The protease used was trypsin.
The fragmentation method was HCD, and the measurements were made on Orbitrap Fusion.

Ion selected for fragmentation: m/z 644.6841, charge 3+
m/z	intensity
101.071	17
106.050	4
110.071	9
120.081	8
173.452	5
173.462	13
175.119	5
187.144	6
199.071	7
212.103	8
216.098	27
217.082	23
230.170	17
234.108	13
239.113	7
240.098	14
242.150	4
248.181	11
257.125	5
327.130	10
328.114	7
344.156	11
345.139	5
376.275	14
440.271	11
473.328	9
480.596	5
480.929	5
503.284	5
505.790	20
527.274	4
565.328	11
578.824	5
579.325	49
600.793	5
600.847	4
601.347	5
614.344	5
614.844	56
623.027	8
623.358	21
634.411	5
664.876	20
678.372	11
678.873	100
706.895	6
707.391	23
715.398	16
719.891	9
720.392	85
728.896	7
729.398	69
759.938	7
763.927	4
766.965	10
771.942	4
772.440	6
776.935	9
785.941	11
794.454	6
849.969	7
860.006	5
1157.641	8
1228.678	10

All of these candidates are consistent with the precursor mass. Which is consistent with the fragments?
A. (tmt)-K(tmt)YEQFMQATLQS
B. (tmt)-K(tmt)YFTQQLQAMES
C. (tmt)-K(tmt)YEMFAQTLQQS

The answer is C.

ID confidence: 0.99
Labelled peaks: y1 (106.050); y2 (234.108); b3(2+) (440.271); b4(2+) (505.790); b5 (1157.641); b5(2+) (579.325); b6 (1228.678); b6(2+) (614.844); b7(2+) (678.873); b8(2+) (729.398); b9(2+) (785.941); b10(2+) (849.969); y2-18 (216.098); y2-17 (217.082); y3-18 (344.156); y3-17 (345.139); b8-18(2+) (720.392); b9-18(2+) (776.935); internal LQ (242.150); internal QQ (257.125); Q immonium (101.071); F immonium (120.081); whole tag (230.170)